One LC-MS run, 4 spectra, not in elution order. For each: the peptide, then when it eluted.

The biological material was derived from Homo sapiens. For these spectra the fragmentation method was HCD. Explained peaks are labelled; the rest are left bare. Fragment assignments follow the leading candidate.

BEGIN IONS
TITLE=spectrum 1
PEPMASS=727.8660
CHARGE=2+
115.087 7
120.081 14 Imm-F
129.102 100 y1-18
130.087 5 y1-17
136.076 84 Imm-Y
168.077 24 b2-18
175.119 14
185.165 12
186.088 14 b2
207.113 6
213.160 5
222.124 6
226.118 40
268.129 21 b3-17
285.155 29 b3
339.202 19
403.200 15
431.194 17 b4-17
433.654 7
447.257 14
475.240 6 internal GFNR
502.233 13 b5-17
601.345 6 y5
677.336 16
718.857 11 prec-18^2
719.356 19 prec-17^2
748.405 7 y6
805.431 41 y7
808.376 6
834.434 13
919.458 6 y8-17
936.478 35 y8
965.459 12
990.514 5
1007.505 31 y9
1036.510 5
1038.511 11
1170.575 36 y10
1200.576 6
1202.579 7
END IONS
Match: QGVYAMGFNRPSK (prob. 0.99)
Recorded at 40.9 min

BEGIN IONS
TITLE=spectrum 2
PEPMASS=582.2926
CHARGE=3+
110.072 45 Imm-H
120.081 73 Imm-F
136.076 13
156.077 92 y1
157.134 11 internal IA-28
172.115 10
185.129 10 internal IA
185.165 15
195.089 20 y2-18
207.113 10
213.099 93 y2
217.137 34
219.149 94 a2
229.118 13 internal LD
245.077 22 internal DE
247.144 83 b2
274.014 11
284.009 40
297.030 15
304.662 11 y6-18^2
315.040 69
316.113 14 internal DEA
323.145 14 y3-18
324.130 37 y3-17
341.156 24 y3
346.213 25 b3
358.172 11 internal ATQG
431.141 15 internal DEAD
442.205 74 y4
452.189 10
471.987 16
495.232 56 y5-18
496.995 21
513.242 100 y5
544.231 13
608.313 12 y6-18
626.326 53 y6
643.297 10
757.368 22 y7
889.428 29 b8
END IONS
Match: VFVLDEADVMIATQGH (prob. 0.99)
Recorded at 46.2 min

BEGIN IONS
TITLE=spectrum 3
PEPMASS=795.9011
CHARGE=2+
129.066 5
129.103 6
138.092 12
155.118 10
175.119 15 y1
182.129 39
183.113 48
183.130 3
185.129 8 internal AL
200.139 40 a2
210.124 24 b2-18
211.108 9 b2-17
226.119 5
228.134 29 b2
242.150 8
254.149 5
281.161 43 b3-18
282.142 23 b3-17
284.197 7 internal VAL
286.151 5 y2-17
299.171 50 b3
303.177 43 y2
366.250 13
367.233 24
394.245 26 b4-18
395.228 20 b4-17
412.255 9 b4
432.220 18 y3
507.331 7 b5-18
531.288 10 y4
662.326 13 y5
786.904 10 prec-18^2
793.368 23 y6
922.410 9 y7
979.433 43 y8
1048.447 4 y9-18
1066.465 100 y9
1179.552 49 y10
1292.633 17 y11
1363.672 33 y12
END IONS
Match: QVALLSGEMMVEQR (prob. 0.99)
Recorded at 38.8 min

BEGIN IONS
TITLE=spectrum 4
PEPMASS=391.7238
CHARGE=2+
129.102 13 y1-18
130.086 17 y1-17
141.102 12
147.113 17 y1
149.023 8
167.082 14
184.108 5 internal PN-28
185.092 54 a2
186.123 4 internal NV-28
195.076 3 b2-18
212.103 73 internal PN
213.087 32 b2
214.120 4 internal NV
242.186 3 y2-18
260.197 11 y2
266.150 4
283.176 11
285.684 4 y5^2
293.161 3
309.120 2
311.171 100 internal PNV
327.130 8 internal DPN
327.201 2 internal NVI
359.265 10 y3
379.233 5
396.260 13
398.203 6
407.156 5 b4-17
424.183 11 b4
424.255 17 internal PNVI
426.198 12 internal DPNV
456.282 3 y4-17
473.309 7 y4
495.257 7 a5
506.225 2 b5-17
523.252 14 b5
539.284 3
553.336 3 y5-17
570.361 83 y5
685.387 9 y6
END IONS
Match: PDPNVIK (prob. 0.99)
Recorded at 28.1 min